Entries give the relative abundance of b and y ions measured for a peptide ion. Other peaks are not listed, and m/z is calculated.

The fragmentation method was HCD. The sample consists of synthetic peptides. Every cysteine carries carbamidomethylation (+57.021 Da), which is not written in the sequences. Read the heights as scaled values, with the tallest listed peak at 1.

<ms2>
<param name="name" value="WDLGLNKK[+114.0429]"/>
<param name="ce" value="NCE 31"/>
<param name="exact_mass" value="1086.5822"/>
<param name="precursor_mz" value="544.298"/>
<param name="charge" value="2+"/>
<mz_array>261.16 302.11 389.25 393.75 415.20 472.22 503.29 585.30 616.38 673.40 786.48 901.51</mz_array>
<intensity_array>0.210 0.840 0.280 0.060 0.080 0.050 0.330 0.040 0.280 1.000 0.840 0.580</intensity_array>
<ion>"y1" "b2" "y2" "y6^2" "b3" "b4" "y3" "b5" "y4" "y5" "y6" "y7"</ion>
</ms2>

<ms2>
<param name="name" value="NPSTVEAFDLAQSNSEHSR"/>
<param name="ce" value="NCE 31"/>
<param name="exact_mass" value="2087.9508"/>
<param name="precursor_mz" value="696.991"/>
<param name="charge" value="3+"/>
<mz_array>175.12 200.11 212.10 262.15 299.14 399.21 408.68 472.71 508.23 528.25 564.77 615.28 622.29 628.29 695.82 699.33 729.33 731.34 795.86 816.36 845.40 895.92 939.43 944.42 961.43 1015.46 1128.54 1243.57 1390.63 1461.67</mz_array>
<intensity_array>0.180 0.040 0.360 0.170 0.090 0.150 0.040 0.090 0.130 0.130 0.140 0.210 0.150 0.110 0.300 0.120 0.340 0.430 0.500 1.000 0.160 0.160 0.150 0.890 0.310 0.740 0.180 0.170 0.100 0.040</intensity_array>
<ion>"y1" "y3^2" "b2" "y2" "b3" "y3" "y7^2" "y8^2" "y9^2" "y4" "y10^2" "y5" "y11^2" "b6" "y12^2" "b7" "y6" "y13^2" "y14^2" "y7" "y15^2" "y16^2" "y17^2" "y8" "b9" "y9" "y10" "y11" "y12" "y13"</ion>
</ms2>

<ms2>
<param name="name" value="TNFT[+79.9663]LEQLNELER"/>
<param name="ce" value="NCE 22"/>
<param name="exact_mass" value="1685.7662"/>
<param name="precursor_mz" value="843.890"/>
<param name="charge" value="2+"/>
<mz_array>175.12 216.10 304.16 363.17 417.25 544.18 546.29 657.26 660.33 736.35 773.42 786.31 793.37 901.47 914.37 1027.45 1030.52 1143.60 1270.54 1324.61 1471.68 1512.66</mz_array>
<intensity_array>0.140 0.230 0.120 0.130 0.100 0.040 0.110 0.150 0.440 0.220 0.440 0.120 0.050 0.750 0.090 0.120 1.000 0.140 0.050 0.130 0.050 0.080</intensity_array>
<ion>"y1" "b2" "y2" "b3" "y3" "b4" "y4" "b5" "y5" "y11^2" "y6" "b6" "y12^2" "y7" "b7" "b8" "y8" "y9" "b10" "y10" "y11" "b12"</ion>
</ms2>

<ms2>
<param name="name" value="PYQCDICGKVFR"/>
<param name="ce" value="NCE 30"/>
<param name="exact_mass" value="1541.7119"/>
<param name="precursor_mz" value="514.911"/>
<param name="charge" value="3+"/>
<mz_array>175.12 261.12 303.69 322.19 383.71 389.18 421.26 440.25 497.76 549.21 549.35 577.78 606.37 641.81 664.24 723.34 766.40 777.32 879.49 994.51 1154.54</mz_array>
<intensity_array>0.095 0.232 0.042 0.137 0.263 0.137 0.284 0.316 0.116 0.042 0.074 0.589 0.505 0.568 0.358 1.000 0.653 0.063 0.147 0.211 0.274</intensity_array>
<ion>"y1" "b2" "y5^2" "y2" "y6^2" "b3" "y3" "y7^2" "y8^2" "b4" "y4" "y9^2" "y5" "y10^2" "b5" "y11^2" "y6" "b6" "y7" "y8" "y9"</ion>
</ms2>

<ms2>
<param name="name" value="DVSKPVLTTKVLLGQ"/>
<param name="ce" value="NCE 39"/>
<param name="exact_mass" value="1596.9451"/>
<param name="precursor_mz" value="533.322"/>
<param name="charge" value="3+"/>
<mz_array>147.08 204.10 215.10 302.13 317.18 329.22 527.28 529.33 584.85 626.35 641.39 657.43 739.43 758.48 840.48 859.52 941.53 972.61 1069.63 1168.73</mz_array>
<intensity_array>1.000 0.791 0.319 0.066 0.121 0.055 0.044 0.088 0.121 0.363 0.066 0.176 0.209 0.143 0.055 0.132 0.088 0.066 0.044 0.044</intensity_array>
<ion>"y1" "y2" "b2" "b3" "y3" "y6^2" "b5" "y5" "b11^2" "b6" "b12^2" "y6" "b7" "y7" "b8" "y8" "b9" "y9" "b10" "y11"</ion>
</ms2>

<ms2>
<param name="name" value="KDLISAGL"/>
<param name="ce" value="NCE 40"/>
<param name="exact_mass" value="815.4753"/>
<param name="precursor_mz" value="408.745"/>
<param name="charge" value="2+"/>
<mz_array>132.10 189.12 244.13 260.16 347.19 357.21 470.30 557.33 685.39</mz_array>
<intensity_array>1.000 0.810 0.340 0.030 0.010 0.220 0.040 0.040 0.010</intensity_array>
<ion>"y1" "y2" "b2" "y3" "y4" "b3" "b4" "b5" "b7"</ion>
</ms2>